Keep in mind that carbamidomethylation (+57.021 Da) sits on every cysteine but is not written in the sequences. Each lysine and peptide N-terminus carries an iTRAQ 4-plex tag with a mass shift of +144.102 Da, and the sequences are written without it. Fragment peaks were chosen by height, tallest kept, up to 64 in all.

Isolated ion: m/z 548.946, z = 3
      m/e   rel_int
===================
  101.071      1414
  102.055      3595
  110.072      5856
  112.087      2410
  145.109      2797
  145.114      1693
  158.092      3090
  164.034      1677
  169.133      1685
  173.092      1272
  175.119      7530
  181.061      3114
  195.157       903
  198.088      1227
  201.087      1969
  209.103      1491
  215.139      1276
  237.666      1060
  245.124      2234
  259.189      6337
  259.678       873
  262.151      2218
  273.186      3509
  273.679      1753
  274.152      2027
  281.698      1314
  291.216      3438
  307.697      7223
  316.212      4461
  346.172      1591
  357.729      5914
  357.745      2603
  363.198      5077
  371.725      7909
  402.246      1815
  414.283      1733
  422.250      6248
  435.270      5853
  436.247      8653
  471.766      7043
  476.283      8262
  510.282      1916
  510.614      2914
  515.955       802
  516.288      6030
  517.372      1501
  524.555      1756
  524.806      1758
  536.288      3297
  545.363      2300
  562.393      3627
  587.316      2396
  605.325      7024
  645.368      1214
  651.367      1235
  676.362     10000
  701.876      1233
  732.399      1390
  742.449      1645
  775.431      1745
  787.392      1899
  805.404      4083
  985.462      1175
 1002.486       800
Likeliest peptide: KGAS(+79.97)QEAELTSR
Match confidence: 0.99
Competing matches: n/a
Formula: C59[13C]6H114N19[15N]2O26P
Cleavages seen: 9 of 11
Species: Mus musculus
Measured neutral mass: 1643.816 Da
Order taken from the database: K1-G2, S4-Q5
Peak annotations: y6 at 676.362; b6-H3PO4++ at 436.247; y4 at 476.283; b5-H3PO4++ at 371.725; y1 at 175.119; b4-H3PO4++ at 307.697; b7-H3PO4++ at 471.766; y5 at 605.325; p-H3PO4+++ at 516.288; y3 at 363.198; y7 at 805.404; imm. E at 102.055; b3++ at 273.186; b8-H3PO4++ at 536.288; y1-NH3 at 158.092; intact tag at 145.109; imm. R-NH3 at 112.087; y5-H2O at 587.316; b3 at 545.363; y2-NH3 at 245.124; y2 at 262.151; internal-EA at 201.087; y7-H2O at 787.392; b5-H3PO4 at 742.449; y3-NH3 at 346.172; a3 at 517.372; imm. Q at 101.071; internal-LT at 215.139; internal-EA-CO at 173.092; b2++ at 237.666; y9-H3PO4 at 1002.486

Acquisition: This one is from Mus musculus. The sample: material: primary astrocytes; extract: singly phosphorylated peptides; fraction: 2. The digest was prepared with trypsin. The mass spectrometer was Q Exactive.